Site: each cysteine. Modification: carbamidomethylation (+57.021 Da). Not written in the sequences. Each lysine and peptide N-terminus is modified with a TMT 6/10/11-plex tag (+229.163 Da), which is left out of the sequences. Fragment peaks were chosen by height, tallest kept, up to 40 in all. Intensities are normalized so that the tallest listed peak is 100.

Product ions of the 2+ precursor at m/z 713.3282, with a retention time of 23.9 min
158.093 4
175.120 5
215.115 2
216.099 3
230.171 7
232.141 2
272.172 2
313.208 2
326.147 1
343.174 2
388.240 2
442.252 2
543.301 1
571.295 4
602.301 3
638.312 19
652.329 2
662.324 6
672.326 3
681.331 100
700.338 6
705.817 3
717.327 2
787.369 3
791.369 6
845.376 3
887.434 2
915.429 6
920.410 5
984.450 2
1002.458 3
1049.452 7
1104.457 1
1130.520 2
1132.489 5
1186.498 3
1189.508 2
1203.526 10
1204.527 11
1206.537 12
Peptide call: M[+15.9949]EEESQSQGR
Probability correct: 90%
Molecular formula: C52[13C]4H93N16[15N]O24S
Share of listed intensity explained: 64%
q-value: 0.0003
Protein: Structural maintenance of chromosomes protein 1A (SMC1A, Q14683)
Protein's organism: Homo sapiens
Identified fragments:
y1-NH3: 158.09
y1: 175.12
y2-NH3: 215.12
intact tag: 230.17
y2: 232.14
y3-NH3: 343.17
b2-CH4SO: 442.25
b3-CH4SO: 571.30
y6: 662.32
precursor-CH4SO++: 681.33
b4-CH4SO: 700.34
b5-CH4SO: 787.37
y7: 791.37
b6-CH4SO: 915.43
y8: 920.41
b7-CH4SO: 1002.46
y9: 1049.45
b8-CH4SO: 1130.52

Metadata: Sample organism: Homo sapiens. Enzyme used for proteolysis: trypsin. The spectra come from Q Exactive Plus, and fragmentation was by HCD.